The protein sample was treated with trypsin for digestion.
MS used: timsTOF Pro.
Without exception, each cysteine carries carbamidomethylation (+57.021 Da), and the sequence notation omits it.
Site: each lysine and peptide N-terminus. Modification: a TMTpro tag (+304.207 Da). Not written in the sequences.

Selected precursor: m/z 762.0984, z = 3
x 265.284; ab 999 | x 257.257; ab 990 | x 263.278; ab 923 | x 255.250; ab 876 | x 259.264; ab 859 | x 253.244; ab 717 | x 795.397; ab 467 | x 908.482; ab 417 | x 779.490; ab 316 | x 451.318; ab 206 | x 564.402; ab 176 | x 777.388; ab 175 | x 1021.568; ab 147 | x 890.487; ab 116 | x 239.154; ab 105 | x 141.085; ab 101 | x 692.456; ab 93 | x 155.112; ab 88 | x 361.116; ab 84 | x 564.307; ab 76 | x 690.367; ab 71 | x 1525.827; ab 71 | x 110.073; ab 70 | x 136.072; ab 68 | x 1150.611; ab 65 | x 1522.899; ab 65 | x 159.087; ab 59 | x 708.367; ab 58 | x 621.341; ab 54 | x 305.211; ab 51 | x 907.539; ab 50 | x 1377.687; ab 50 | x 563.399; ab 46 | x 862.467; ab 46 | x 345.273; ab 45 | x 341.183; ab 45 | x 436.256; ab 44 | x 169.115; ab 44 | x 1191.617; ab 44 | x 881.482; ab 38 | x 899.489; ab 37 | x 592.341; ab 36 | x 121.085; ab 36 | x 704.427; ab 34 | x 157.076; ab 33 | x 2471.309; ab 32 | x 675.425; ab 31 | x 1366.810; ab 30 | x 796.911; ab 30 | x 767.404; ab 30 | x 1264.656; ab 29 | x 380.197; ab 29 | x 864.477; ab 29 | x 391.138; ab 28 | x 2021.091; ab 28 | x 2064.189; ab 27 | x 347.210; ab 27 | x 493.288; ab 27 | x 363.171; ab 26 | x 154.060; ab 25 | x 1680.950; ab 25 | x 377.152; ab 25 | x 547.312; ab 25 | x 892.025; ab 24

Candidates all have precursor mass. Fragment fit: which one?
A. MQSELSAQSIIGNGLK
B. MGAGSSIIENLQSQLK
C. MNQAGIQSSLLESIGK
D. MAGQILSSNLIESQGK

B

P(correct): 99%
What each peak is:
m/z 795.40: b6
m/z 908.48: b7
m/z 779.49: y4
m/z 451.32: y1
m/z 564.40: y2
m/z 777.39: b6-H2O
m/z 1021.57: b8
m/z 890.49: b7-H2O
m/z 692.46: y3
m/z 564.31: b3
m/z 690.37: b5-H2O
m/z 1150.61: b9
m/z 708.37: b5
m/z 621.34: b4
m/z 907.54: y5
m/z 436.26: b1
m/z 675.43: y3-NH3
m/z 767.40: a6
m/z 1264.66: b10